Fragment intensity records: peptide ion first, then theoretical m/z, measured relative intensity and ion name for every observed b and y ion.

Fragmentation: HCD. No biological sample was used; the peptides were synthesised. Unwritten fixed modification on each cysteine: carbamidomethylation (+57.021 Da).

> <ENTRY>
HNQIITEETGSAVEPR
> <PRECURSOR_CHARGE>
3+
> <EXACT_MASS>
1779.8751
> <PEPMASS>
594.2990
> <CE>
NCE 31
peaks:
- mz 175.119 abund 90 "y1"
- mz 247.130 abund 50 "b4²⁺"
- mz 252.109 abund 150 "b2"
- mz 272.172 abund 819 "y2"
- mz 303.672 abund 40 "b5²⁺"
- mz 354.195 abund 240 "b6²⁺"
- mz 380.168 abund 280 "b3"
- mz 401.214 abund 350 "y3"
- mz 418.717 abund 50 "b7²⁺"
- mz 493.252 abund 759 "b4"
- mz 500.283 abund 689 "y4"
- mz 533.762 abund 140 "b9²⁺"
- mz 571.320 abund 460 "y5"
- mz 588.281 abund 150 "y11²⁺"
- mz 606.336 abund 769 "b5"
- mz 658.352 abund 519 "y6"
- mz 707.383 abund 290 "b6"
- mz 715.373 abund 999 "y7"
- mz 816.421 abund 529 "y8"
- mz 836.426 abund 460 "b7"
- mz 945.464 abund 260 "y9"
- mz 965.469 abund 380 "b8"
- mz 1074.506 abund 90 "y10"
- mz 1175.554 abund 90 "y11"

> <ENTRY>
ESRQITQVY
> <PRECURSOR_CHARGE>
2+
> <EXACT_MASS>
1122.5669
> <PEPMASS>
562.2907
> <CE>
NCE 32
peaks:
- mz 182.081 abund 490 "y1"
- mz 281.150 abund 200 "y2"
- mz 358.190 abund 50 "b6²⁺"
- mz 373.183 abund 50 "b3"
- mz 409.208 abund 10 "y3"
- mz 422.220 abund 70 "b7²⁺"
- mz 471.754 abund 30 "b8²⁺"
- mz 501.242 abund 80 "b4"
- mz 614.326 abund 220 "b5"
- mz 715.373 abund 230 "b6"
- mz 843.432 abund 999 "b7"
- mz 942.500 abund 210 "b8"

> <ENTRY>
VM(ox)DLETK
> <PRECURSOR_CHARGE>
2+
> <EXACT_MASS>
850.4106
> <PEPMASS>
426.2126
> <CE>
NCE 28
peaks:
- mz 147.113 abund 616 "y1"
- mz 247.111 abund 183 "b2"
- mz 248.160 abund 549 "y2"
- mz 362.138 abund 150 "b3"
- mz 376.678 abund 100 "y6²⁺"
- mz 377.203 abund 183 "y3"
- mz 475.222 abund 67 "b4"
- mz 490.287 abund 166 "y4"
- mz 604.265 abund 50 "b5"
- mz 605.314 abund 999 "y5"
- mz 705.312 abund 117 "b6"
- mz 752.349 abund 916 "y6"

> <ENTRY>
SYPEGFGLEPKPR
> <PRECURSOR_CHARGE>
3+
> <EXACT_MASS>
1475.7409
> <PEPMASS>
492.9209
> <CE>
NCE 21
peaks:
- mz 251.103 abund 101 "b2"
- mz 497.319 abund 25 "y4"
- mz 500.782 abund 51 "y9²⁺"
- mz 565.304 abund 38 "y10²⁺"
- mz 613.830 abund 999 "y11²⁺"

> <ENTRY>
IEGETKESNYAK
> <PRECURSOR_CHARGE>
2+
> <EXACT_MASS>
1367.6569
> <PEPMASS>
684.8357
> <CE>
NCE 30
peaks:
- mz 147.113 abund 300 "y1"
- mz 218.150 abund 280 "y2"
- mz 243.134 abund 500 "b2"
- mz 300.155 abund 80 "b3"
- mz 381.213 abund 130 "y3"
- mz 429.198 abund 70 "b4"
- mz 470.740 abund 100 "y8²⁺"
- mz 495.256 abund 70 "y4"
- mz 535.262 abund 70 "y9²⁺"
- mz 563.772 abund 370 "y10²⁺"
- mz 582.288 abund 270 "y5"
- mz 628.294 abund 440 "y11²⁺"
- mz 711.331 abund 470 "y6"
- mz 839.426 abund 190 "y7"
- mz 940.473 abund 330 "y8"
- mz 1069.516 abund 140 "y9"
- mz 1126.537 abund 999 "y10"
- mz 1255.580 abund 260 "y11"

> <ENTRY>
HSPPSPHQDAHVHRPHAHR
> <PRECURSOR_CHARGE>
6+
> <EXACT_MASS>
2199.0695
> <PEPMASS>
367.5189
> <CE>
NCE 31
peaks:
- mz 156.593 abund 50 "y2²⁺"
- mz 175.119 abund 669 "y1"
- mz 192.111 abund 60 "y3²⁺"
- mz 210.106 abund 20 "b4²⁺"
- mz 225.098 abund 999 "b2"
- mz 260.641 abund 50 "y4²⁺"
- mz 304.167 abund 50 "y7³⁺"
- mz 309.167 abund 80 "y5²⁺"
- mz 312.178 abund 130 "y2"
- mz 322.151 abund 330 "b3"
- mz 337.190 abund 60 "y8³⁺"
- mz 382.876 abund 160 "y9³⁺"
- mz 383.215 abund 290 "y3"
- mz 387.218 abund 150 "y6²⁺"
- mz 406.555 abund 120 "y10³⁺"
- mz 444.898 abund 20 "y11³⁺"
- mz 455.747 abund 969 "y7²⁺"
- mz 505.281 abund 729 "y8²⁺"
- mz 520.274 abund 60 "y4"
- mz 533.270 abund 310 "y13³⁺"
- mz 565.621 abund 20 "y14³⁺"
- mz 573.811 abund 160 "y9²⁺"
- mz 609.329 abund 320 "y10²⁺"
- mz 617.327 abund 549 "y5"
- mz 666.843 abund 250 "y11²⁺"
- mz 730.872 abund 400 "y12²⁺"
- mz 799.401 abund 90 "y13²⁺"

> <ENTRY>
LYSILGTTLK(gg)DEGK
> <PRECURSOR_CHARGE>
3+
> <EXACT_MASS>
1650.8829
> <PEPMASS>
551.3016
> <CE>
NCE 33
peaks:
- mz 147.113 abund 70 "y1"
- mz 204.134 abund 240 "y2"
- mz 277.155 abund 340 "b2"
- mz 333.177 abund 170 "y3"
- mz 345.674 abund 20 "y5²⁺"
- mz 364.187 abund 170 "b3"
- mz 402.217 abund 70 "y6²⁺"
- mz 448.204 abund 350 "y4"
- mz 452.740 abund 60 "y7²⁺"
- mz 477.271 abund 60 "b4"
- mz 503.264 abund 80 "y8²⁺"
- mz 531.775 abund 60 "y9²⁺"
- mz 588.317 abund 260 "y10²⁺"
- mz 644.859 abund 40 "y11²⁺"
- mz 660.364 abund 20 "b11²⁺"
- mz 688.375 abund 40 "y12²⁺"
- mz 690.342 abund 689 "y5"
- mz 769.907 abund 60 "y13²⁺"
- mz 803.426 abund 390 "y6"
- mz 904.473 abund 410 "y7"
- mz 1005.521 abund 260 "y8"
- mz 1062.543 abund 999 "y9"
- mz 1175.627 abund 420 "y10"

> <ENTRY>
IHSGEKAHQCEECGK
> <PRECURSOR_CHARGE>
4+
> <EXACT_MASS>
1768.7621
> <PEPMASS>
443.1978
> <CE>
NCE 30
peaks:
- mz 147.113 abund 244 "y1"
- mz 204.134 abund 279 "y2"
- mz 251.150 abund 558 "b2"
- mz 338.182 abund 46 "b3"
- mz 364.165 abund 523 "y3"
- mz 430.722 abund 81 "b8²⁺"
- mz 455.673 abund 46 "y7²⁺"
- mz 493.208 abund 325 "y4"
- mz 507.214 abund 395 "y13³⁺"
- mz 524.203 abund 58 "y8²⁺"
- mz 541.893 abund 70 "b14³⁺"
- mz 552.900 abund 999 "y14³⁺"
- mz 559.721 abund 186 "y9²⁺"
- mz 623.769 abund 151 "y10²⁺"
- mz 716.801 abund 197 "y12²⁺"
- mz 760.317 abund 325 "y13²⁺"
- mz 782.281 abund 256 "y6"
- mz 910.339 abund 81 "y7"

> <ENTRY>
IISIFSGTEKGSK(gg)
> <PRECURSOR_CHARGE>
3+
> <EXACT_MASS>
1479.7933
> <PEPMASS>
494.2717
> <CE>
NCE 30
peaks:
- mz 227.175 abund 779 "b2"
- mz 261.156 abund 290 "y1"
- mz 314.207 abund 220 "b3"
- mz 348.188 abund 350 "y2"
- mz 382.201 abund 30 "y6²⁺"
- mz 405.209 abund 150 "y3"
- mz 410.712 abund 50 "y7²⁺"
- mz 427.292 abund 20 "b4"
- mz 454.228 abund 120 "y8²⁺"
- mz 527.762 abund 669 "y9²⁺"
- mz 533.304 abund 180 "y4"
- mz 584.304 abund 80 "y10²⁺"
- mz 610.830 abund 20 "b12²⁺"
- mz 627.820 abund 230 "y11²⁺"
- mz 662.347 abund 170 "y5"
- mz 684.362 abund 90 "y12²⁺"
- mz 763.394 abund 300 "y6"
- mz 820.416 abund 699 "y7"
- mz 907.448 abund 999 "y8"
- mz 1054.516 abund 829 "y9"

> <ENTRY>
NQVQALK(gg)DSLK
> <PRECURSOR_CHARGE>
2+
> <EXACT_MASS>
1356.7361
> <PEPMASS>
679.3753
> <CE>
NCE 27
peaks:
- mz 147.113 abund 310 "y1"
- mz 243.109 abund 949 "b2"
- mz 342.177 abund 290 "b3"
- mz 347.229 abund 180 "y3"
- mz 541.273 abund 230 "b5"
- mz 622.354 abund 270 "y10²⁺"
- mz 704.394 abund 260 "y5"
- mz 817.478 abund 300 "y6"
- mz 888.515 abund 629 "y7"
- mz 1016.573 abund 999 "y8"
- mz 1115.642 abund 769 "y9"

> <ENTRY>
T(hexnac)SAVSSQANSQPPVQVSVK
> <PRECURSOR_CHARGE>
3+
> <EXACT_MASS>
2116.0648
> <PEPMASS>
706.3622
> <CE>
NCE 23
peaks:
- mz 333.213 abund 140 "y3"
- mz 427.261 abund 180 "y8²⁺"
- mz 432.282 abund 20 "y4"
- mz 560.340 abund 90 "y5"
- mz 756.461 abund 80 "y7"
- mz 778.407 abund 20 "y15²⁺"
- mz 853.514 abund 999 "y8"
- mz 863.460 abund 20 "y17²⁺"
- mz 981.573 abund 30 "y9"
- mz 1068.605 abund 80 "y10"
- mz 1182.648 abund 60 "y11"
- mz 1253.685 abund 60 "y12"
- mz 1555.807 abund 20 "y15"

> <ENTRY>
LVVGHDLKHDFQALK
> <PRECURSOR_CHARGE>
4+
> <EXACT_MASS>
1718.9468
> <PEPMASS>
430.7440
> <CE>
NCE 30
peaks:
- mz 147.113 abund 559 "y1"
- mz 213.160 abund 300 "b2"
- mz 260.197 abund 170 "y2"
- mz 331.234 abund 110 "y3"
- mz 429.727 abund 370 "y7²⁺"
- mz 451.242 abund 519 "y11³⁺"
- mz 459.293 abund 50 "y4"
- mz 470.249 abund 669 "y12³⁺"
- mz 493.775 abund 30 "y8²⁺"
- mz 503.272 abund 659 "y13³⁺"
- mz 536.295 abund 160 "y14³⁺"
- mz 550.317 abund 110 "y9²⁺"
- mz 606.361 abund 200 "y5"
- mz 607.830 abund 250 "y10²⁺"
- mz 676.359 abund 240 "y11²⁺"
- mz 704.870 abund 999 "y12²⁺"
- mz 721.388 abund 300 "y6"
- mz 754.404 abund 180 "y13²⁺"
- mz 858.447 abund 230 "y7"
- mz 986.542 abund 40 "y8"
- mz 1099.626 abund 50 "y9"
- mz 1214.653 abund 40 "y10"